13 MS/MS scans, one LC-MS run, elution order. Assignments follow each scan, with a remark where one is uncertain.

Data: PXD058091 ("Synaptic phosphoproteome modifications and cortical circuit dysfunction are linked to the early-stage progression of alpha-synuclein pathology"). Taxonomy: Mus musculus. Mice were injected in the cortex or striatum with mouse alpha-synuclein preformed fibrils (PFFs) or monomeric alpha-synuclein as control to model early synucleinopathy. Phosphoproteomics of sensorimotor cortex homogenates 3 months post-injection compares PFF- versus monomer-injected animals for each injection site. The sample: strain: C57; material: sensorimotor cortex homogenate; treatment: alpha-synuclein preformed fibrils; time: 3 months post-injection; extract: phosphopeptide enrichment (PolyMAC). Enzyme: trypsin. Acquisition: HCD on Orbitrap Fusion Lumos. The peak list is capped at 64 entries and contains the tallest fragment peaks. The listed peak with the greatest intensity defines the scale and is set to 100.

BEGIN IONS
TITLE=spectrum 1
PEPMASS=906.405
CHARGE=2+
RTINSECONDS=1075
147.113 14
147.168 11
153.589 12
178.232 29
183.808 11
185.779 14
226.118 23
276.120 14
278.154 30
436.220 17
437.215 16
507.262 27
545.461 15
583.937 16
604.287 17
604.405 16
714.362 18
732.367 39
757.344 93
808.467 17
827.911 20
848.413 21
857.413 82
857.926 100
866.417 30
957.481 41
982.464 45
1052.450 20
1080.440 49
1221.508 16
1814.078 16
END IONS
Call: LSSERDS[+79.9663]PGAPQAGTMK
How sure: likely, 65%
Alternatives: LSS[+79.9663]ERDSPGAPQAGTMK [unlikely, 10%]; LS[+79.9663]SERDSPGAPQAGTMK [unlikely, 10%]
Protein's organism: Mus musculus
Interpreted peaks (best match): 147.113 [y1] | 226.118 [int. PQ] | 278.154 [y2] | 436.220 [y4] | 507.262 [y5] | 604.287 [b12-98^2+] | 714.362 [y7-18] | 732.367 [y7] | 757.344 [b7-98] | 857.413 [precursor-98^2+] | 957.481 [y10] | 982.464 [b10-98] | 1080.440 [b10] | 1221.508 [y12-18]

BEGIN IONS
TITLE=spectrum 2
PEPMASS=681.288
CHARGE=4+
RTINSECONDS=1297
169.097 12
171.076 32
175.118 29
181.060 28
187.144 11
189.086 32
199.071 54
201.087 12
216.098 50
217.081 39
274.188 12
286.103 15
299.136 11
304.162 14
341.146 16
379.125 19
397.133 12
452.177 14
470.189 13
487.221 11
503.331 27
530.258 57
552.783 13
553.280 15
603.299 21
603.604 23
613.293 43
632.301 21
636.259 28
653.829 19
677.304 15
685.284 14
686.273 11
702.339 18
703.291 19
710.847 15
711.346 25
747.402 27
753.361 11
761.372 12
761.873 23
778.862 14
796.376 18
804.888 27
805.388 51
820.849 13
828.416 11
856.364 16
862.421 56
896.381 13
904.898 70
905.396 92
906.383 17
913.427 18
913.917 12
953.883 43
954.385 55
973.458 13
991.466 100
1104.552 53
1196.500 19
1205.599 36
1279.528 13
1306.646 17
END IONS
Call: SQEGTAEIPAEC[+57.0215]QEEHSKT[+79.9663]PEER
How sure: probable, 85%
Formula: C106H169N32O48PS
Bond coverage: 7 of 22
Protein's organism: Mus musculus
Residues whose order the peaks leave open: S1-Q2, E3-E7, A10-T19, P20-E21
Interpreted peaks: 175.118 [y1] | 199.071 [b2-17] | 216.098 [b2] | 304.162 [y2] | 530.258 [y4] | 613.293 [y5-98] | 636.259 [y15^3+] | 685.284 [b7-18] | 703.291 [b7] | 820.849 [y13-98^2+] | 828.416 [y7-98] | 856.364 [y14-98^2+] | 904.898 [y15-98^2+] | 905.396 [y15-98^2+ 13C] | 913.427 [b9] | 953.883 [y15^2+] | 954.385 [y15^2+ 13C]
Looks chimeric with: ESSESTNTTIEDEDTKVR, 3+, precursor 680.98. Ions: 217.081 [b2] | 274.188 [y2] | 503.331 [y4] | 747.402 [y6] | 862.421 [y7] | 991.466 [y8] | 1104.552 [y9] | 1205.599 [y10] | 1306.646 [y11]

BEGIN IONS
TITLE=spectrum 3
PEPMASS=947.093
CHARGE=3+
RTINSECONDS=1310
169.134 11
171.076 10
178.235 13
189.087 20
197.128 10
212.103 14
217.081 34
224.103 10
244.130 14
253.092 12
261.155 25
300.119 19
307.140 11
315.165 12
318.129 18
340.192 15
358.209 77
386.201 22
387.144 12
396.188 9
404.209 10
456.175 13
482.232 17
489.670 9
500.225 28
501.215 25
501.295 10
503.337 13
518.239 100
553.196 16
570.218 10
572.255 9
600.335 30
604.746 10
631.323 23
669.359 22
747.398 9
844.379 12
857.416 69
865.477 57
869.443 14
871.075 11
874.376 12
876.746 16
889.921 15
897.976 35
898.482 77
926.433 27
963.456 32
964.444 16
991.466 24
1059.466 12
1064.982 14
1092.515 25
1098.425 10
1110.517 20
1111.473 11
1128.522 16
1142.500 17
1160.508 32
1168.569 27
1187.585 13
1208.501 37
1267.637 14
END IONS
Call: KDAEAGGSQSQTPGSTASSEPVS[+79.9663]PVQEK
How sure: probable, 90%
Formula: C112H184N33O51P
Bond coverage: 9 of 27
Protein's organism: Mus musculus
Residues whose order the peaks leave open: K1-D2, E4-Q9, S10-Q11, P13-S19, P21-S23, P24-V25, Q26-K28
Interpreted peaks: 244.130 [b2] | 315.165 [b3] | 386.201 [y3-18] | 404.209 [y3] | 482.232 [y8^2+] | 572.255 [b12-17^2+] | 600.335 [y5] | 669.359 [y6-98] | 844.379 [b9] | 865.477 [y8-98] | 874.376 [b19^2+] | 963.456 [y8] | 1059.466 [b11] | 1092.515 [y9] | 1111.473 [b23-18^2+] | 1142.500 [b12-18] | 1160.508 [b12] | 1168.569 [y11-98]

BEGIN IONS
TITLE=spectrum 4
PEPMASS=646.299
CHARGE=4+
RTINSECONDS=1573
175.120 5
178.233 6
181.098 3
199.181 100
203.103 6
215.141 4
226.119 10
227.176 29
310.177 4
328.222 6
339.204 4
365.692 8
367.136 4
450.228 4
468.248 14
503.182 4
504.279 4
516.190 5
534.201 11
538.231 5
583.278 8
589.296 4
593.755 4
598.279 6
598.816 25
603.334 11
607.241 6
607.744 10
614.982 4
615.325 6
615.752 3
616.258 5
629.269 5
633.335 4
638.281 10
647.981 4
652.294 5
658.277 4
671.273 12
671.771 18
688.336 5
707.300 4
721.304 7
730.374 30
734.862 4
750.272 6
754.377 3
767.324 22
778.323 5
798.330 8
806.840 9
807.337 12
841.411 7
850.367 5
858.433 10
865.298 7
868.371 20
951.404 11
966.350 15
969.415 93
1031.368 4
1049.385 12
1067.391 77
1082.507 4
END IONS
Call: DNHHQGSHGDGAQVNGIQPEEISR
How sure: probable, 90%
Formula: C104H160N38O40
Bond coverage: 7 of 23
Protein's organism: Mus musculus
Residues whose order the peaks leave open: D1-H3, H4-A12, V14-I17, P19-E20, E21-S23
Interpreted peaks: 175.120 [y1] | 339.204 [int. IQP] | 365.692 [y6^2+] | 367.136 [b3] | 468.248 [int. IQPE] | 504.279 [y4] | 534.201 [b10-18^2+] | 607.241 [b12^2+] | 671.273 [b13^2+] | 671.771 [b13^2+ 13C] | 730.374 [y6] | 841.411 [y7-17] | 858.433 [y7] | 1067.391 [b10-18]

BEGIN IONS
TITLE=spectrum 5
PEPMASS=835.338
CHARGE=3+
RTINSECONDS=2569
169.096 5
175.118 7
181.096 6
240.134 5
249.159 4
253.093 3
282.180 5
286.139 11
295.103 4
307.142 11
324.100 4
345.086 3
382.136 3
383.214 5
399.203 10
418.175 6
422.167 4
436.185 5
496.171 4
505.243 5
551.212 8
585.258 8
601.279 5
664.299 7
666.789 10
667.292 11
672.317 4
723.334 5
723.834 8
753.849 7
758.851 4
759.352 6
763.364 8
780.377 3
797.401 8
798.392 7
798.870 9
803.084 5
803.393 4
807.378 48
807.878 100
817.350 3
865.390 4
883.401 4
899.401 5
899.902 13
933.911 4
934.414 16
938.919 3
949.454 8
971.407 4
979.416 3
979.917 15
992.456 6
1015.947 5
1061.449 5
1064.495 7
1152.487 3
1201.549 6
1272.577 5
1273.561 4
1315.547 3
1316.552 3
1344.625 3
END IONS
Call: GDIYC[+57.0215]S[+79.9663]DPALYC[+57.0215]PDEREHAR
How sure: confident, 98%
Formula: C101H151N30O39PS2
Bond coverage: 10 of 19
Protein's organism: Mus musculus
Residues whose order the peaks leave open: G1-I3, Y4-D7, P13-D14, E15-E17, H18-A19
Interpreted peaks: 175.118 [y1] | 282.180 [int. PAL] | 286.139 [b3] | 383.214 [y3] | 399.203 [y6^2+] | 505.243 [y8^2+] | 585.258 [y9^2+] | 666.789 [y10^2+] | 667.292 [y10^2+ 13C] | 723.334 [y11^2+] | 723.834 [y11^2+ 13C] | 758.851 [y12^2+] | 759.352 [y12^2+ 13C] | 780.377 [y6-17] | 797.401 [y6] | 798.870 [y13-17^2+] | 807.378 [y13^2+] | 899.401 [y15-98^2+] | 979.416 [y16-98^2+] | 992.456 [y8-17] | 1152.487 [y9-17] | 1315.547 [y10-17] | 1316.552 [y10-17 13C]

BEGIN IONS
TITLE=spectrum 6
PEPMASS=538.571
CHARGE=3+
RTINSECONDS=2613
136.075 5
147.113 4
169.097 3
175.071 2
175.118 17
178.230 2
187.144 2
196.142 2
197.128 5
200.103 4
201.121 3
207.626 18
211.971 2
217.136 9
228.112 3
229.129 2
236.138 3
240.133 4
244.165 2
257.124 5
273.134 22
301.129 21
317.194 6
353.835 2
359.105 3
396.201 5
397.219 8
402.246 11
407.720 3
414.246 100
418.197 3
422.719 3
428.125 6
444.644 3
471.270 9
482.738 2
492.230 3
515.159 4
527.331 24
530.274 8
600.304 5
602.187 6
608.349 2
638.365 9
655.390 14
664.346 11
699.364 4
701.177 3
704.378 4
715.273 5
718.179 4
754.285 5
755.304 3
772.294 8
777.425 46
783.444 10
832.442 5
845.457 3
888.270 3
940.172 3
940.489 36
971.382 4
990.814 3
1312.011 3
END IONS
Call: SSSC[+57.0215]ES[+79.9663]LGAQLPAAR
How sure: likely, 70%
Alternatives: SSS[+79.9663]C[+57.0215]ESLGAQLPAAR [unlikely, 20%]
Protein's organism: Mus musculus
Interpreted peaks (best match): 169.097 [int. PA] | 175.071 [b2] | 175.118 [y1] | 200.103 [int. AQ] | 207.626 [y4^2+] | 229.129 [y2-17] | 240.133 [int. PAA] | 257.124 [int. GAQ] | 317.194 [y3] | 397.219 [y4-17] | 414.246 [y4] | 527.331 [y5] | 638.365 [y6-17] | 655.390 [y6] | 718.179 [b6] | 783.444 [y8] | 888.270 [b8]
Looks chimeric with: HYLFDVQR, 2+, precursor 539.28. Ions: 301.129 [b2] | 402.246 [y3] | 664.346 [y5] | 777.425 [y6] | 940.489 [y7]

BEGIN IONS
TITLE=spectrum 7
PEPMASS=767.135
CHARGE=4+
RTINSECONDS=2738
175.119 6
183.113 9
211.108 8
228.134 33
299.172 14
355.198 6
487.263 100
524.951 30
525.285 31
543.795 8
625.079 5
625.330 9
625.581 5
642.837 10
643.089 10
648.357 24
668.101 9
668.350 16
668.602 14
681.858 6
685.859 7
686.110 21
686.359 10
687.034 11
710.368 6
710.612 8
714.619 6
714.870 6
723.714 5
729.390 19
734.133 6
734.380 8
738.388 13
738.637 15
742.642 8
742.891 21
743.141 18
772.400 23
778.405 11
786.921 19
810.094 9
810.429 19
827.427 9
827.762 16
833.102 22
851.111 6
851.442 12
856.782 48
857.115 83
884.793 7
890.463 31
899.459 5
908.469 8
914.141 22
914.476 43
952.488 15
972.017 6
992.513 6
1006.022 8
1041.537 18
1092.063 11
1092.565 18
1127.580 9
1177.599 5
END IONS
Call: LNATAS[+79.9663]LEQDKIEPPRAPRPQADPSAGR
How sure: possible, 60%
Alternatives: LNAT[+79.9663]ASLEQDKIEPPRAPRPQADPSAGR [unlikely, 30%]
Protein's organism: Mus musculus
Interpreted peaks (best match): 175.119 [y1] | 211.108 [b2-17] | 228.134 [b2] | 299.172 [b3] | 487.263 [y5] | 524.951 [y15^3+] | 525.285 [y15^3+ 13C] | 648.357 [y18^3+] | 729.390 [y20^3+] | 738.388 [y14^2+] | 742.642 [precursor-98^4+] | 742.891 [precursor-98^4+ 13C] | 743.141 [precursor-98^4+ 13C2] | 772.400 [y21^3+] | 778.405 [y15-17^2+] | 786.921 [y15^2+] | 810.094 [y22^3+] | 810.429 [y22^3+ 13C] | 851.442 [y16^2+]

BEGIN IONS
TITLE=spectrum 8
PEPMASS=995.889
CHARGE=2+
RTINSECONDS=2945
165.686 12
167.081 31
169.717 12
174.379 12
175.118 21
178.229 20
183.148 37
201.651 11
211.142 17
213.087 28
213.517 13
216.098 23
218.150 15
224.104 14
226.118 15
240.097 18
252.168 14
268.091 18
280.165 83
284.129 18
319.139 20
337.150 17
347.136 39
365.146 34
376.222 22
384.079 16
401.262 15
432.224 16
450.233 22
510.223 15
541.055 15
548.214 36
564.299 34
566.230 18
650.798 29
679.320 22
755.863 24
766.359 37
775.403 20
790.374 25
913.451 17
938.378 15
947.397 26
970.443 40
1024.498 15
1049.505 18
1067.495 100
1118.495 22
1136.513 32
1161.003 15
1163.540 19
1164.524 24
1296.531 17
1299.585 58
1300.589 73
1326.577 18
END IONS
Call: ESS[+79.9663]PLYS[+79.9663]PGFSDSTSAAK
How sure: likely, 75%
Alternatives: ES[+79.9663]SPLYS[+79.9663]PGFSDSTSAAK [unlikely, 25%]
Protein's organism: Mus musculus
Interpreted peaks (best match): 218.150 [y2] | 376.222 [y4] | 384.079 [b3] | 564.299 [y6] | 679.320 [y7] | 766.359 [y8] | 970.443 [y10] | 1049.505 [y11-18] | 1067.495 [y11] | 1136.513 [y12-98] | 1299.585 [y13-98] | 1300.589 [y13-98 13C]

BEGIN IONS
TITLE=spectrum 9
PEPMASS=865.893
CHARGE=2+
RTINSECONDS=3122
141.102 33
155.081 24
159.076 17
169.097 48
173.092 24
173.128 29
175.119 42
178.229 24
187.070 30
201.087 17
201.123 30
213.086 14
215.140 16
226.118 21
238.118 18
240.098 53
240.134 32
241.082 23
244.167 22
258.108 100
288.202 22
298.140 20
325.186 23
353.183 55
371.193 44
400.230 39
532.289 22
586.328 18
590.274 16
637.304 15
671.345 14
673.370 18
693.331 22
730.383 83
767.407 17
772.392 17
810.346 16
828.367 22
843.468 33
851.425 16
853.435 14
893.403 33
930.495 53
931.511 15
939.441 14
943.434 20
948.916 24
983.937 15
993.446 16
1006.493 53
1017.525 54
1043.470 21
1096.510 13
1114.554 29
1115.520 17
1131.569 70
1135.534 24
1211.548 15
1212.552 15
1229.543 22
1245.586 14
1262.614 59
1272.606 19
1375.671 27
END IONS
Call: EQLMNSSLGSGTAS[+79.9663]LR
How sure: likely, 65%
Alternatives: EQLMNSSLGSGT[+79.9663]ASLR [unlikely, 30%]
Protein's organism: Mus musculus
Interpreted peaks (best match): 155.081 [int. TA-18] | 159.076 [int. GT] | 173.092 [int. TA] | 173.128 [int. SL-28] | 175.119 [y1] | 201.123 [int. SL] | 240.098 [b2-18] | 241.082 [b2-17] | 258.108 [b2] | 288.202 [y2] | 353.183 [b3-18] | 371.193 [b3] | 586.328 [y6-98] | 673.370 [y7-98] | 730.383 [y8-98] | 810.346 [y8-18] | 828.367 [y8] | 843.468 [y9-98] | 930.495 [y10-98] | 943.434 [b9-17] | 1017.525 [y11-98] | 1115.520 [y11] | 1131.569 [y12-98] | 1211.548 [y12-18] | 1212.552 [y12-18 13C] | 1229.543 [y12] | 1262.614 [y13-98]

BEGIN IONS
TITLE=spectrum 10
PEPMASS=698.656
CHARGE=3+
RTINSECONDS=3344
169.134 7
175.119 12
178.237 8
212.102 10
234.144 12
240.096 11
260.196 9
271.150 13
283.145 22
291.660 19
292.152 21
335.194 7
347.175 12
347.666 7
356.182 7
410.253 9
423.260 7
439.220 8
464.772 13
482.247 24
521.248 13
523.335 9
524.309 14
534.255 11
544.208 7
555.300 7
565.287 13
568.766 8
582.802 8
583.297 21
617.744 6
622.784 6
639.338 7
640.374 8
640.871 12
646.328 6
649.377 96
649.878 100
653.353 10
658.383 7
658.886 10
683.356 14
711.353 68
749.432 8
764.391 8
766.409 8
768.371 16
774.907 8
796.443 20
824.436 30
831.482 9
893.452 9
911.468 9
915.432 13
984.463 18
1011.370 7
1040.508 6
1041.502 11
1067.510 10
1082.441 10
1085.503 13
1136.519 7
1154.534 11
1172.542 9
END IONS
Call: RNPNTQLSTS[+79.9663]FDETYIK
How sure: probable, 90%
Alternatives: RNPNTQLST[+79.9663]SFDETYIK [unlikely, 5%]
Formula: C87H137N24O34P
Bond coverage: 13 of 16
Protein's organism: Mus musculus
Residues whose order the peaks leave open: R1-N2, P3-N4, I16-K17
Interpreted peaks (best match): 260.196 [y2] | 271.150 [b2] | 283.145 [b5-18^2+] | 292.152 [b5^2+] | 347.175 [b6-18^2+] | 347.666 [b6-17^2+] | 356.182 [b6^2+] | 423.260 [y3] | 482.247 [b4] | 524.309 [y4] | 555.300 [a5] | 565.287 [b5-18] | 583.297 [b5] | 653.353 [y5] | 683.356 [a6] | 711.353 [b6] | 768.371 [y6] | 796.443 [a7] | 824.436 [b7] | 893.452 [b8-18] | 911.468 [b8] | 915.432 [y7] | 984.463 [y8-98] | 1082.441 [y8] | 1085.503 [y9-98] | 1172.542 [y10-98]

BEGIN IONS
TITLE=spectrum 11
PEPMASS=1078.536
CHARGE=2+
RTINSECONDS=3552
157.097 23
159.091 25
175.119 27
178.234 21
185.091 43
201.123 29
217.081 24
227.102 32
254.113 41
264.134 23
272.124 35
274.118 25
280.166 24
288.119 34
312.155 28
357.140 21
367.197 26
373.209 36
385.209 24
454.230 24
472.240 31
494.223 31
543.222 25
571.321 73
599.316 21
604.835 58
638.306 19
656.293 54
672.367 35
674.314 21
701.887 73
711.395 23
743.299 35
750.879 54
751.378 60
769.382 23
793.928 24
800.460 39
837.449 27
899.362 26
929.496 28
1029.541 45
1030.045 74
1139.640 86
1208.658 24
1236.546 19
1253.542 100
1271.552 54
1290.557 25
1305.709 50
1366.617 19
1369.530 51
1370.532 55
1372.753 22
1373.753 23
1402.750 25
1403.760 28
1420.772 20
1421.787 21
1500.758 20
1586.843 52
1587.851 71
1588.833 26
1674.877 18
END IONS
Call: SPSLSPSPPS[+79.9663]PIEKTPLGER
How sure: confident, 99%
Formula: C91H151N24O34P
Bond coverage: 11 of 19
Protein's organism: Mus musculus
Residues whose order the peaks leave open: S1-P2, P6-S7, P8-S10, P11-I12, P16-E19
Interpreted peaks: 157.097 [a2] | 175.119 [y1] | 185.091 [b2] | 201.123 [int. SL] | 254.113 [b3-18] | 272.124 [b3] | 367.197 [b4-18] | 385.209 [b4] | 454.230 [b5-18] | 472.240 [b5] | 571.321 [y5] | 604.835 [y11-98^2+] | 638.306 [b7-18] | 672.367 [y6] | 701.887 [y13-98^2+] | 750.879 [y13^2+] | 751.378 [y13^2+ 13C] | 793.928 [y15-98^2+] | 800.460 [y7] | 837.449 [y16-98^2+] | 929.496 [y8] | 1029.541 [precursor-98^2+] | 1030.045 [precursor-98^2+ 13C] | 1139.640 [y10] | 1208.658 [y11-98] | 1305.709 [y12-98] | 1402.750 [y13-98] | 1403.760 [y13-98 13C] | 1500.758 [y13] | 1586.843 [y15-98] | 1587.851 [y15-98 13C]

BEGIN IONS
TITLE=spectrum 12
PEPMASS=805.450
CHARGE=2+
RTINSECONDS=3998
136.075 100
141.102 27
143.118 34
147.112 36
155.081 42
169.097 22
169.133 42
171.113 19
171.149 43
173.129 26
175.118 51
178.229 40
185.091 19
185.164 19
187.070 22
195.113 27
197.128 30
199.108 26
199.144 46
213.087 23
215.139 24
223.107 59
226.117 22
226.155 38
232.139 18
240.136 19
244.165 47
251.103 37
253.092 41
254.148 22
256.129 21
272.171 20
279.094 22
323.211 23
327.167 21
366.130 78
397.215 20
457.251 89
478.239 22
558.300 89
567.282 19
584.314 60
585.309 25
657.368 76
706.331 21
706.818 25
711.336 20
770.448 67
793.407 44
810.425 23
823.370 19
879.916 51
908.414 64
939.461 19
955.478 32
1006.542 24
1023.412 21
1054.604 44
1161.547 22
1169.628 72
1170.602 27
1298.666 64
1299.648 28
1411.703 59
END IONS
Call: VVLEDGNLLVTPGAGR
How sure: confident, 99%
Formula: C70H120N20O23
Bond coverage: 10 of 15
Protein's organism: Mus musculus
Residues whose order the peaks leave open: G6-L8, P12-A14
Interpreted peaks: 171.149 [a2] | 175.118 [y1] | 199.144 [b2] | 226.117 [int. PGA] | 232.139 [y2] | 256.129 [int. TPG] | 327.167 [int. TPGA] | 457.251 [y5] | 558.300 [y6] | 585.309 [y12^2+] | 657.368 [y7] | 770.448 [y8] | 1054.604 [y11] | 1169.628 [y12] | 1298.666 [y13]

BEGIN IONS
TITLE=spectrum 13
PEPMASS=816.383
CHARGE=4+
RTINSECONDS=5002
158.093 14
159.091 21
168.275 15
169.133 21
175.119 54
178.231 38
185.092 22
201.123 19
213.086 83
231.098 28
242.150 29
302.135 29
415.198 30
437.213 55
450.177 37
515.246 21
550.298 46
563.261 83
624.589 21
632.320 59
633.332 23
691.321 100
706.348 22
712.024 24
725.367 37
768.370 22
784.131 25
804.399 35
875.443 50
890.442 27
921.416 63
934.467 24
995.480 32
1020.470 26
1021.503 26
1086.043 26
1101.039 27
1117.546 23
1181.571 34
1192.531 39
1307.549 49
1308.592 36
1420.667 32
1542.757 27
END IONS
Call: LDHALSSPSSPC[+57.0215]EEIKNLS[+79.9663]LEAIQLC[+57.0215]DR
How sure: possible, 40%
Alternatives: LDHALSS[+79.9663]PSSPC[+57.0215]EEIKNLSLEAIQLC[+57.0215]DR [unlikely, 35%]; LDHALS[+79.9663]SPSSPC[+57.0215]EEIKNLSLEAIQLC[+57.0215]DR [unlikely, 10%]
Protein's organism: Mus musculus
Interpreted peaks (best match): 158.093 [y1-17] | 175.119 [y1] | 201.123 [a2] | 437.213 [b4] | 450.177 [y3] | 550.298 [b5] | 563.261 [y4] | 691.321 [y5] | 706.348 [b7-18] | 804.399 [y6] | 875.443 [y7] | 890.442 [b9-18] | 995.480 [b10]